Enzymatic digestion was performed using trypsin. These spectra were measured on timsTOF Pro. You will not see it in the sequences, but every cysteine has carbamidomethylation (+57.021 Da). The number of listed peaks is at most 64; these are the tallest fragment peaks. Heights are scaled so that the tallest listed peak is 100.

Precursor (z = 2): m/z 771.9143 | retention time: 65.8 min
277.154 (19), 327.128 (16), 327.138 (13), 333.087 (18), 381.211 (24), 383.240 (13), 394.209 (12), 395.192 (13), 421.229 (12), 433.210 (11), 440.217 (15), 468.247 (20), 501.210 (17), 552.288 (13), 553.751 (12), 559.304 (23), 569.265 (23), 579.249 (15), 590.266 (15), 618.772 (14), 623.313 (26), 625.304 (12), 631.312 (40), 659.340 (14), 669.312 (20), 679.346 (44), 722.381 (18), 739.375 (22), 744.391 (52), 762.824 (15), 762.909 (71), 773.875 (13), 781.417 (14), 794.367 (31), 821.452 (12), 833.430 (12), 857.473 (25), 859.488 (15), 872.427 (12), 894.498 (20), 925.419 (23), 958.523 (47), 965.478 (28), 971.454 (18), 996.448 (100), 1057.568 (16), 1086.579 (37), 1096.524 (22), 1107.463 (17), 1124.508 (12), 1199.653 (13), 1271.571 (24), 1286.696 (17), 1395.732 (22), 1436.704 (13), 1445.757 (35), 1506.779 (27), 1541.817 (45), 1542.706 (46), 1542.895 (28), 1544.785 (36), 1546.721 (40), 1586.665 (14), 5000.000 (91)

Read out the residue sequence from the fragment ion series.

The precursor at m/z 771.9143, charge 2+, has a neutral mass of 1541.814 Da.

y series, read from the C-terminus, beginning at water plus a proton (19.018):
y 381.211: +362.193 = a stretch that the mass alone does not identify
y 468.247: +87.036 = S
y 631.312: +163.065 = Y
y 744.391: +113.079 = L/I
y 857.473: +113.082 = L/I
y 958.523: +101.050 = T
y 1086.579: +128.056 = Q
y 1199.653: +113.074 = L/I
y 1286.696: +87.043 = S
MH+ minus the last y ion: 256.13 = maybe Q + Q

The steps fix (256.13 Da)SLQTLLYS(362.193 Da), where a mass stands for residues that they leave open. I and L are not distinguished.

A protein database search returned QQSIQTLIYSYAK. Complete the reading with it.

- QQ: calculated 256.117, observed 256.13
- YAK: calculated 362.195, observed 362.193
The whole peptide comes to 1541.809 Da, against 1541.814 measured.

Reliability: firm, 99%
Fragment matches: 381.211 y3, 468.247 y4, 631.312 y5, 744.391 y6, 857.473 y7, 958.523 y8, 1086.579 y9, 1199.653 y10, 1286.696 y11, 327.128 b3-NH3, 440.217 b4-NH3, 669.312 b6-NH3, 781.417 b7-H2O, 894.498 b8-H2O, 1057.568 b9-H2O, 762.909 precursor-H2O^2